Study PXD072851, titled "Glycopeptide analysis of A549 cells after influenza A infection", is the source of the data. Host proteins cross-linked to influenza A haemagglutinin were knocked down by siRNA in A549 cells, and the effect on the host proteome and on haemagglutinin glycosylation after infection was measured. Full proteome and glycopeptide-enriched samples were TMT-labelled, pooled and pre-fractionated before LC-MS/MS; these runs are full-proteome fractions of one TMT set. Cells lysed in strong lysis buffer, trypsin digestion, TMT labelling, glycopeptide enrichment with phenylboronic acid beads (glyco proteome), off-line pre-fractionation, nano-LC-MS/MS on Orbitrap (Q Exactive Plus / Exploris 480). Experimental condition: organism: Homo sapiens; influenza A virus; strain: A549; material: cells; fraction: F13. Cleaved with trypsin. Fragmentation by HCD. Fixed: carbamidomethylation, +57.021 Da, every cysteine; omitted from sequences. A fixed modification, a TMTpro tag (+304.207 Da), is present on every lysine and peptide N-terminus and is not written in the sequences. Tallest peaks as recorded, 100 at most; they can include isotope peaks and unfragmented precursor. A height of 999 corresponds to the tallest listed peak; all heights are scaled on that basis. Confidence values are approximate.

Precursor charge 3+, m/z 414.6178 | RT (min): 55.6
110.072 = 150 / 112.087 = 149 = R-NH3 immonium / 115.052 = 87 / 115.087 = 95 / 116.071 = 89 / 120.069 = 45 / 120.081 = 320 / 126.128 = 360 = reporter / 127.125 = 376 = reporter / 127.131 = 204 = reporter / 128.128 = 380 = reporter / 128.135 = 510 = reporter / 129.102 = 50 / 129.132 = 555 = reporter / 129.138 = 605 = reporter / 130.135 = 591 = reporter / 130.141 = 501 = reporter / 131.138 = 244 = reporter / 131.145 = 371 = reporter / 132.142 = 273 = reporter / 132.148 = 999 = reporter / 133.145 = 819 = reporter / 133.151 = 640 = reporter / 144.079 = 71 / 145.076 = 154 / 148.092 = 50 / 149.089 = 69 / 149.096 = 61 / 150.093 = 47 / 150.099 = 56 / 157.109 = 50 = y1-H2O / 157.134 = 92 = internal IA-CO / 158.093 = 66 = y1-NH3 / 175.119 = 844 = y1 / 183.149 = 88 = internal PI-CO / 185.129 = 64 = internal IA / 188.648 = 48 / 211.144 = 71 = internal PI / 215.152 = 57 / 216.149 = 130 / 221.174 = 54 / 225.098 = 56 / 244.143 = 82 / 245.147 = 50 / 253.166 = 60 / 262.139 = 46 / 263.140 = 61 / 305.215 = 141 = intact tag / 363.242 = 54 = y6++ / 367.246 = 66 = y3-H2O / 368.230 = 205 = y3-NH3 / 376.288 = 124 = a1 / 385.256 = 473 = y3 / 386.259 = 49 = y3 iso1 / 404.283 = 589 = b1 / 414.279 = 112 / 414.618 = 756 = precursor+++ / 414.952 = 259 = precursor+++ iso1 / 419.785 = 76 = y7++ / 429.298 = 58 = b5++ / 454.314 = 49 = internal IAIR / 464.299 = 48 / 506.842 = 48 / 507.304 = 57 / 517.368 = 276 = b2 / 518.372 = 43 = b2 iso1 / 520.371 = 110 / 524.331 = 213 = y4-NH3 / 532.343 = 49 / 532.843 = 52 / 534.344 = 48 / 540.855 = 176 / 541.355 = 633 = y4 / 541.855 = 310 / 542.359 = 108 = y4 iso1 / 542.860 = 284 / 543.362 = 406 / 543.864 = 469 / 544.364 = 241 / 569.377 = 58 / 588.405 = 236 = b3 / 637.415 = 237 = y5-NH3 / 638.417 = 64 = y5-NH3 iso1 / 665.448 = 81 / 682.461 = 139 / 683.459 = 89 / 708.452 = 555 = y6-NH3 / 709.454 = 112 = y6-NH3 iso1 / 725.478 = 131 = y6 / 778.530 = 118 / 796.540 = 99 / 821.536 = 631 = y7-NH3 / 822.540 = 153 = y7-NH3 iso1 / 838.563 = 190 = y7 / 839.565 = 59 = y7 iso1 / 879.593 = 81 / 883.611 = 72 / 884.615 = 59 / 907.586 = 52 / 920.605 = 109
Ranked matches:
- VIAIRPIR (99%)
Modified residues: only the fixed ones | Formula: C51[13C]7H105N15[15N]2O12 | Backbone bonds with an ion: 6 of 7 | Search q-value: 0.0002 | Protein: Lon protease homolog 2, peroxisomal (LONP2, Q86WA8) | Position in protein: 242-249 | Neutral mass: 1240.832 Da | Residues the ladder does not order: P6-I7